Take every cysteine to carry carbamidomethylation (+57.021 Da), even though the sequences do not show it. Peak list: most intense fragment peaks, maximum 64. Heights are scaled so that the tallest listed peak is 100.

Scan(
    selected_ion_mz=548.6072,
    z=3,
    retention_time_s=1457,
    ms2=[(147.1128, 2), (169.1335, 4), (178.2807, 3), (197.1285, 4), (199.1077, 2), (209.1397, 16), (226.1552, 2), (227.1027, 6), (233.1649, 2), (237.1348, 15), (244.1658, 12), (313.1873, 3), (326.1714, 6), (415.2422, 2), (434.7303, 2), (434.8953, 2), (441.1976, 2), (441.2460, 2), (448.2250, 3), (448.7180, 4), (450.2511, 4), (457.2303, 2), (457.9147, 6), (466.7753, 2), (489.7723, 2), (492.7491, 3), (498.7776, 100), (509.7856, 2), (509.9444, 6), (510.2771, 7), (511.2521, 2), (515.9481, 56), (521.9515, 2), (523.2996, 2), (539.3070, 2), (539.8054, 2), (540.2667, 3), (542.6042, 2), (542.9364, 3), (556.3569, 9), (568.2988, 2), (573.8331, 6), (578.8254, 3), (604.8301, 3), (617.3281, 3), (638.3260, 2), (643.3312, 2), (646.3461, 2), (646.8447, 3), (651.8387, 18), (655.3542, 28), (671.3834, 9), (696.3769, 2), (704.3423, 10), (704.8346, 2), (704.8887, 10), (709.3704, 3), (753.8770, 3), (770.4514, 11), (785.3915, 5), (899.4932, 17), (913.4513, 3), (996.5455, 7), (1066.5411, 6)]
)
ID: HVTFENHRIVS(ph)PK
ID confidence: 0.99
PTMs: phosphorylation on S11
Chemical formula: C70H111N22O22P
Calculated monoisotopic mass: 1642.7981 Da
Mass error: +1.0 ppm
Bond coverage: 6 of 12
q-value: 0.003
Species: Homo sapiens
Observed mass: 1642.800 Da
Order not shown by the fragments: T3-R8, I9-V10
Interpreted peaks:
y1: 147.1128
a2: 209.1397
y2-H2O: 226.1552
b2: 237.1348
y2: 244.1658
y3-H3PO4: 313.1873
y8-H3PO4²⁺: 466.7753
b8²⁺: 511.2521
parent-H3PO4³⁺: 515.9481
parent-H2O³⁺: 542.6042
parent-NH3³⁺: 542.9364
y10-H3PO4²⁺: 604.8301
b10²⁺: 617.3281
b11-H3PO4²⁺: 651.8387
y11-H3PO4²⁺: 655.3542
y11²⁺: 704.3423
y12-H3PO4²⁺: 704.8887
y12²⁺: 753.8770

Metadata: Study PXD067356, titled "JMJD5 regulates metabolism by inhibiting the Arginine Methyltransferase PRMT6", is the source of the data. The study's record names Homo sapiens and Mus musculus. Recorded for this sample: genotype: JMJD5 catalytically dead mutant. Proteolytic enzyme: trypsin. Mass spectrometer: Orbitrap Fusion Lumos. Fragmentation method: HCD.